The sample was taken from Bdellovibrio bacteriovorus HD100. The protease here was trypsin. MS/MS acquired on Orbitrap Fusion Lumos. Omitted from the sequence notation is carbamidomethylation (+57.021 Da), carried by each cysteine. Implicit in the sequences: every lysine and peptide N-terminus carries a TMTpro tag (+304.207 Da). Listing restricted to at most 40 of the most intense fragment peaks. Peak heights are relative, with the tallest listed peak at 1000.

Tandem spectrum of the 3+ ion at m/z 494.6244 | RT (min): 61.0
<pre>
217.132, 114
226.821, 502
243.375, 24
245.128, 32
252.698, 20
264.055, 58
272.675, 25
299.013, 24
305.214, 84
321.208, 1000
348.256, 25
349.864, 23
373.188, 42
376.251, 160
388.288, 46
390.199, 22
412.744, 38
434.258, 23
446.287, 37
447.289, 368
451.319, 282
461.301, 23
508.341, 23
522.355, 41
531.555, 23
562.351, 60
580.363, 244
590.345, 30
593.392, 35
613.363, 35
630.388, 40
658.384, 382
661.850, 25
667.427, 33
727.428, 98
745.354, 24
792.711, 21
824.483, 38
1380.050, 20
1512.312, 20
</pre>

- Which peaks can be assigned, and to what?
  y1 (451.319), y2 (580.363), y3 (727.428), y4 (824.483), y4^2 (412.744), b1 (376.251), b2 (447.289), b4 (658.384), y2-H2O (562.351), a1 (348.256), a4 (630.388), internal-PF-CO (217.132), internal-PF (245.128), intact tag (305.214)

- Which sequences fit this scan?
  #1 AAPNPFEK, probability 0.99

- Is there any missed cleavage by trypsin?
  None present.

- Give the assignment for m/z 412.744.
  m/z 412.744 = y4^2; the last 4 residues (PFEK), charge 2+.

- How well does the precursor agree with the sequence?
  Compared with the calculated m/z (494.6251), the error amounts to -1.4 ppm.